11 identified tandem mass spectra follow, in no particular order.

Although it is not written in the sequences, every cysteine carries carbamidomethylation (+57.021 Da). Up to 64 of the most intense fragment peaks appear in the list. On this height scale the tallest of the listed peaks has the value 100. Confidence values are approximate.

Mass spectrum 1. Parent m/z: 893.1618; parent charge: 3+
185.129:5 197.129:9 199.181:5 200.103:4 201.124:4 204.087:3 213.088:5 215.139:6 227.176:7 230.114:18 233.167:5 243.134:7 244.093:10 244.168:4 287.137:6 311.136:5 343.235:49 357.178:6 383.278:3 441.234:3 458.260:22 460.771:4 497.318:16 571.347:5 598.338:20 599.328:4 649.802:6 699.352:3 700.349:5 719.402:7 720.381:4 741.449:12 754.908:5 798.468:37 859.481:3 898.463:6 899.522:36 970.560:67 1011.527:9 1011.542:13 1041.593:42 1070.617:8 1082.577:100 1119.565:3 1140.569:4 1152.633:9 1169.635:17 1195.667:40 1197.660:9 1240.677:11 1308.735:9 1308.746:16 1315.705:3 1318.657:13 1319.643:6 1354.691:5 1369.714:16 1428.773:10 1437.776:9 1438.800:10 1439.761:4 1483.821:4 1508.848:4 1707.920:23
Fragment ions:
343.235	y_3
458.260	y_4
571.347	y_5
741.449	y_7
798.468	y_8
899.522	y_9
970.560	y_10
1041.593	y_11
1169.635	y_12
1240.677	y_13
1369.714	y_14
383.278	b_3
497.318	b_4
898.463	b_8
1011.542	b_9
1082.577	b_10
1195.667	b_11
598.338	b_11^2
1308.746	b_12
1437.776	b_13
719.402	b_13^2
1508.848	b_14
754.908	b_14^2
1707.920	b_16
441.234	y_4-NH3
1152.633	y_12-NH3
185.129	int(LA)
197.129	int(PV)
199.181	int(LL-CO)
200.103	int(AQ)
213.088	int(DP)
215.139	int(LE-CO)
227.176	int(LL)
230.114	int(ATG)
243.134	int(LE)
287.137	int(ATGG)
Peptide: RLLNPGSCLALLEAQAATGGIIDPVK
Confidence: 99%
Could also be: none close

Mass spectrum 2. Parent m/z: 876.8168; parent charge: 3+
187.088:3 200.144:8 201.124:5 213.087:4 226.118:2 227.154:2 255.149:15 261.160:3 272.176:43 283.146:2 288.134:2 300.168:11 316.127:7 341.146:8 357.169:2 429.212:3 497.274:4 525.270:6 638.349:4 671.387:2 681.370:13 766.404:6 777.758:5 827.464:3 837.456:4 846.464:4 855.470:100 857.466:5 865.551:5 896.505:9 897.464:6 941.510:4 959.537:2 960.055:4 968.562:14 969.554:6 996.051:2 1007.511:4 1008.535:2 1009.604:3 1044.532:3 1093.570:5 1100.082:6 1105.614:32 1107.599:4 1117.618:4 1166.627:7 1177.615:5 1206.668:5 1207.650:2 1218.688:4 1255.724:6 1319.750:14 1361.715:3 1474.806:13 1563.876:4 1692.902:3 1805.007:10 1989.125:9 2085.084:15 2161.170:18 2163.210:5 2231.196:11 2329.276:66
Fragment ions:
671.387	y_6
855.470	y_8
968.562	y_9
1105.614	y_10
1218.688	y_11
1319.750	y_12
1563.876	y_14
846.464	y_15^2
1805.007	y_16
959.537	y_17^2
1989.125	y_18
2161.170	y_20
2329.276	y_22
300.168	b_2
837.456	y_8-H2O
1107.599	y_21-H2O^2
272.176	a_2
201.124	int(VT)
226.118	int(PAG)
341.146	int(PAGD)
497.274	int(PVTAQ)
525.270	int(PAGDAL)
Peptide: WLPAGDALLQMITIHLPSPVTAQR
Confidence: 99%
Could also be: none close

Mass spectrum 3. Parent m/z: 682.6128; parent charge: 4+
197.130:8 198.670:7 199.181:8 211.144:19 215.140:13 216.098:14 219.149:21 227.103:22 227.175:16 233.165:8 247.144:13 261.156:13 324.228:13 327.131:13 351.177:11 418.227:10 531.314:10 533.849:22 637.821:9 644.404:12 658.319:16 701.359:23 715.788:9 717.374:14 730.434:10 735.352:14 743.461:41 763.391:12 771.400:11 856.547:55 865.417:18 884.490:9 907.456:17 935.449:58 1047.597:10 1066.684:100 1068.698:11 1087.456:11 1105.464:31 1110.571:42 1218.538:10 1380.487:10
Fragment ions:
418.227	y_4
531.314	y_5
644.404	y_6
743.461	y_7
856.547	y_8
1066.684	y_10
533.849	y_10^2
1105.464	b_10
1218.538	b_11
1087.456	b_10-H2O
324.228	int(PLL)
Peptide: AVM[Oxidation]DHVSDSFLETNVPLLVLIEAAK
Confidence: 90%
Could also be: none close

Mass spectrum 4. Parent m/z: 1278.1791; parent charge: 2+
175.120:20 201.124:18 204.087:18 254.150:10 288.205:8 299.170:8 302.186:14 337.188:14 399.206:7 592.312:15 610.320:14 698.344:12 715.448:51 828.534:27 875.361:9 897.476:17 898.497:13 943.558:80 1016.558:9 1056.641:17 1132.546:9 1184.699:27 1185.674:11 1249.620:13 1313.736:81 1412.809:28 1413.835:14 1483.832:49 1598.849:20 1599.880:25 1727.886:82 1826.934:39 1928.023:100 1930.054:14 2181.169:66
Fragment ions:
175.120	y_1
288.205	y_2
715.448	y_7
828.534	y_8
943.558	y_9
1056.641	y_10
1184.699	y_11
1313.736	y_12
1412.809	y_13
1483.832	y_14
1598.849	y_15
1727.886	y_16
1928.023	y_18
2181.169	y_21
201.124	b_2
610.320	b_7-H2O
254.150	int(PGV)
Peptide: TVSSPGVTVEDAVEQIDIGGVTLLR
Confidence: 99%
Could also be: none close

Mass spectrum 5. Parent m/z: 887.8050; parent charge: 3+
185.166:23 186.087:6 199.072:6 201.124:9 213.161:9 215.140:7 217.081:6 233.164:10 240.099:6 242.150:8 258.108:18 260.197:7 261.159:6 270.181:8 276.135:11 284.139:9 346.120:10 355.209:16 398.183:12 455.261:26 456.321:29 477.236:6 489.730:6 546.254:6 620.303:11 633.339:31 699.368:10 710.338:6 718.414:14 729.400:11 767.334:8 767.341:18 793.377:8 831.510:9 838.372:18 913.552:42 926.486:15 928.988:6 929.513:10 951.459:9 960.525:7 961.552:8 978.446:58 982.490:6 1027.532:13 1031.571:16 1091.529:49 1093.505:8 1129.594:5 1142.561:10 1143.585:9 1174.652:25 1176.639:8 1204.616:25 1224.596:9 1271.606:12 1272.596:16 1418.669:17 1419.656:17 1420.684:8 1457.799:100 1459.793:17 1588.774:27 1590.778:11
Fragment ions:
260.197	y_2
913.552	y_8
1174.652	y_10
1457.799	y_12
729.400	y_12^2
633.339	b_6
793.377	b_7
978.446	b_9
489.730	b_9^2
1091.529	b_10
1204.616	b_11
1027.532	b_18-H2O^2
270.181	int(IGV)
346.120	int(CGQ)
398.183	int(PWN)
Peptide: HEPIGVCGQIIPWNFPLLMQALK
Confidence: 90%
Could also be: none close

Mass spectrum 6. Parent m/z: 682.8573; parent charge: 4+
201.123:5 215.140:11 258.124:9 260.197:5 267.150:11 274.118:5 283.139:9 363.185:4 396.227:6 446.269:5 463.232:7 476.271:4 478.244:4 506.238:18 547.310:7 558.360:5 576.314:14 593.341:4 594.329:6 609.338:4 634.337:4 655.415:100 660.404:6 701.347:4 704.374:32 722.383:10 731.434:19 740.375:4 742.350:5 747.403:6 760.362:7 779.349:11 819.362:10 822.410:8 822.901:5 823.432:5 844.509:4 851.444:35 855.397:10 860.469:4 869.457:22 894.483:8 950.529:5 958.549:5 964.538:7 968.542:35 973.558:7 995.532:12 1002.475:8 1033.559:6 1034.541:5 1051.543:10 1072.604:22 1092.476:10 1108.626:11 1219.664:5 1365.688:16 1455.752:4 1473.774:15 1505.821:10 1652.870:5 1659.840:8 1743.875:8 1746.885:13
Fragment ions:
260.197	y_2
558.360	y_5
655.415	y_6
968.542	y_9
1473.774	y_14
1659.840	y_15
1746.885	y_16
594.329	b_5
722.383	b_6
869.457	b_7
950.529	y_9-H2O
1455.752	y_14-H2O
463.232	b_4-H2O
576.314	b_5-H2O
704.374	b_6-H2O
851.444	b_7-H2O
822.410	b_14-H2O^2
822.901	b_14-NH3^2
215.140	a_2
201.123	int(IS)
274.118	int(SW)
283.139	int(PGQ)
396.227	int(PGQL)
506.238	int(PDHGV)
Peptide: EITHIQFISWPDHGVPTDPGQLLK
Confidence: 90%
Could also be: none close

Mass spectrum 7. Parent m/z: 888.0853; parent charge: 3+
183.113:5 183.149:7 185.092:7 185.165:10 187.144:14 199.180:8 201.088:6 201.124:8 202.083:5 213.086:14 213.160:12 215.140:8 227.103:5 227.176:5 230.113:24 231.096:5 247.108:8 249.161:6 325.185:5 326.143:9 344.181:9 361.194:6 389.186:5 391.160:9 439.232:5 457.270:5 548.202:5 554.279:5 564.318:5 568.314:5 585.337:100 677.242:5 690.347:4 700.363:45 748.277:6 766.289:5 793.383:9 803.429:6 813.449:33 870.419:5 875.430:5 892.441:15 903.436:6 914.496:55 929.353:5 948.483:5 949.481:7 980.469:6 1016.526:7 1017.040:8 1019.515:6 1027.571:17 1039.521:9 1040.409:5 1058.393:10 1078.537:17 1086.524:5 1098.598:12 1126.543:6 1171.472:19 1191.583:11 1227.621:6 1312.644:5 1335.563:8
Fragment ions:
585.337	y_5
700.363	y_6
813.449	y_7
914.496	y_8
1027.571	y_9
1098.598	y_10
766.289	b_7
929.353	b_8
1058.393	b_9
1171.472	b_10
568.314	y_5-NH3
548.202	b_5-H2O
677.242	b_6-H2O
748.277	b_7-H2O
185.092	int(DP-CO)
187.144	int(LT-CO)
201.088	int(EA)
213.086	int(DP)
215.140	int(LT)
231.096	int(TE)
326.143	int(PNN)
439.232	int(PNNI)
Peptide: EGSYEEAYELYTEALTIDPNNIK
Confidence: 90%
Could also be: none close

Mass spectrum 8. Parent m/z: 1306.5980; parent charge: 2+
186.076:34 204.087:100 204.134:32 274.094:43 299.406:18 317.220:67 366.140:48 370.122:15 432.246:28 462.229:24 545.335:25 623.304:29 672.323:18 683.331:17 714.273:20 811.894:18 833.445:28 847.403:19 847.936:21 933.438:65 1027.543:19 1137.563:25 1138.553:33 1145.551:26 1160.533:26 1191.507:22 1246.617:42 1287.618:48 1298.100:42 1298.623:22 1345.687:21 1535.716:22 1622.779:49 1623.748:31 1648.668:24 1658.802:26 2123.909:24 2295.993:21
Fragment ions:
204.134	y_2
317.220	y_3
432.246	y_4
545.335	y_5
1137.563	y_10
1535.716	y_13
1622.779	y_14
811.894	y_14^2
847.403	y_15^2
2295.993	b_20
1298.100	precursor-NH3^2
Peptide: ATEVNMSWASFNHGDCFILDLGK
Confidence: 90%
Could also be: none close

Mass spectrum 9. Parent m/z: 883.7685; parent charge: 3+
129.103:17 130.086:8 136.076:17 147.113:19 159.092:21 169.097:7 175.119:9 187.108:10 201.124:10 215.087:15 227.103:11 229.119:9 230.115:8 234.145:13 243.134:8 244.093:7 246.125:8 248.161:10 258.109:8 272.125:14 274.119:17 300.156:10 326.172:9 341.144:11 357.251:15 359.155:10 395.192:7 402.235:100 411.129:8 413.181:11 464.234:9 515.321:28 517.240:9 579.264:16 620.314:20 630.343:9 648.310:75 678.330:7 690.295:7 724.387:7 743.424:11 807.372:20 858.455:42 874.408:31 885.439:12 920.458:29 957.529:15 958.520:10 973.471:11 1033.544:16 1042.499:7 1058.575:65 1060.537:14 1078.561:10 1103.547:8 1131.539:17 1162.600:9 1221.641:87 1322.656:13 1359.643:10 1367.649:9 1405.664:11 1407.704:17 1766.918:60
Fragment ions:
147.113	y_1
248.161	y_2
464.234	y_4
579.264	y_5
678.330	y_6
807.372	y_7
920.458	y_8
1033.544	y_9
1162.600	y_10
1405.664	y_12
648.310	b_5
874.408	b_7
973.471	b_8
1131.539	b_10
1359.643	b_12
129.103	y_1-H2O
130.086	y_1-NH3
1042.499	b_9-H2O
620.314	a_5
1103.547	a_10
300.156	int(ALD)
326.172	int(VPE)
136.076	Imm-Y
Peptide: RDNYVPEVSALDQEIIEVDTDTK
Confidence: 99%
Could also be: none close

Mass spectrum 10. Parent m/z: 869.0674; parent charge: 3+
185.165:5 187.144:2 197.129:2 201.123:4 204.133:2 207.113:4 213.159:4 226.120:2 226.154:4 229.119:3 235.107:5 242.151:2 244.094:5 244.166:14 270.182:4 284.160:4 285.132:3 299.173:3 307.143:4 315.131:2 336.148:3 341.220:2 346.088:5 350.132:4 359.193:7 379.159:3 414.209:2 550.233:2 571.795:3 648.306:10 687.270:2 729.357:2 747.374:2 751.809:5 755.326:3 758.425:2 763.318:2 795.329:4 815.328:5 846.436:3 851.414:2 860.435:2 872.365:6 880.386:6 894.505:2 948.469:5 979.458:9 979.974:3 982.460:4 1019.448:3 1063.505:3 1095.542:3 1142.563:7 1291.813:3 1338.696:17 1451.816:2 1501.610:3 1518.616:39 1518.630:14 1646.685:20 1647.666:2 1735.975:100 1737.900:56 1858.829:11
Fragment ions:
307.143	y_2
550.233	y_4
872.365	y_7
1019.448	y_8
1518.616	y_12
795.329	y_13^2
1646.685	y_14
880.386	y_15^2
1858.829	y_16
979.458	y_17^2
235.107	b_2
350.132	b_3
648.306	b_6
747.374	b_7
846.436	b_8
1501.610	y_12-NH3
815.328	y_14-NH3^2
729.357	b_7-H2O
207.113	a_2
226.120	int(GAP)
242.151	int(LGA)
270.182	int(GLV)
299.173	int(QGL)
315.131	int(ADQ)
341.220	int(VLGA)
Peptide: YADQGLVVLGAPCNQFGHQENCK
Confidence: 99%
Could also be: none close

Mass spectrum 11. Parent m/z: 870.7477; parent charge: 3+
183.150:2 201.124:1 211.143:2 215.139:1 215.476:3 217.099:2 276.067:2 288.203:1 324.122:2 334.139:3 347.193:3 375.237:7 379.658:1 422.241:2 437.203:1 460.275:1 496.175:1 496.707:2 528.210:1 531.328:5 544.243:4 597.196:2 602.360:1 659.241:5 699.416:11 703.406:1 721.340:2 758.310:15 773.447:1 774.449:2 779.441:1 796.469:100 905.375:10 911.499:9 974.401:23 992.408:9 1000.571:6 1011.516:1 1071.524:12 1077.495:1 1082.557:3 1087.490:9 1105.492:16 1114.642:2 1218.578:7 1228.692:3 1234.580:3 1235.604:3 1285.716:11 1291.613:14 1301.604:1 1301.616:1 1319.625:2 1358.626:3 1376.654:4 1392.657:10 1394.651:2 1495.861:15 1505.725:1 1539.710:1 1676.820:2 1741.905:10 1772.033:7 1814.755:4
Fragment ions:
288.203	y_2
375.237	y_3
531.328	y_5
602.360	y_6
699.416	y_7
796.469	y_8
911.499	y_9
1071.524	y_10
1234.580	y_11
1291.613	y_12
1392.657	y_13
1505.725	y_14
496.175	b_5
659.241	b_6
758.310	b_7
379.658	b_7^2
905.375	b_8
992.408	b_9
496.707	b_9^2
1105.492	b_10
1218.578	b_11
1319.625	b_12
1376.654	b_13
1539.710	b_14
1814.755	b_16
779.441	y_8-NH3
974.401	b_9-H2O
1087.490	b_10-H2O
544.243	b_10-H2O^2
1301.616	b_12-H2O
1358.626	b_13-H2O
1077.495	a_10
201.124	int(SL)
215.139	int(LT)
276.067	int(CD)
422.241	int(PPAGV)
Peptide: HGGEDYVFSLLTGYCDPPAGVSLR
Confidence: 99%
Could also be: none close

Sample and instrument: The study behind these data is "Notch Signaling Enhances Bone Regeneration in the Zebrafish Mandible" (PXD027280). The origin of the sample is Danio rerio. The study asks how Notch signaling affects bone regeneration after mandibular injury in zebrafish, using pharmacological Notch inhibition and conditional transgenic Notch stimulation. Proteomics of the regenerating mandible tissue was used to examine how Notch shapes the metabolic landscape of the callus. The digestion used trypsin. The measurements were made on Q Exactive HF. Multiply charged fragments may be listed at their singly charged m/z, since the data were charge-deconvoluted.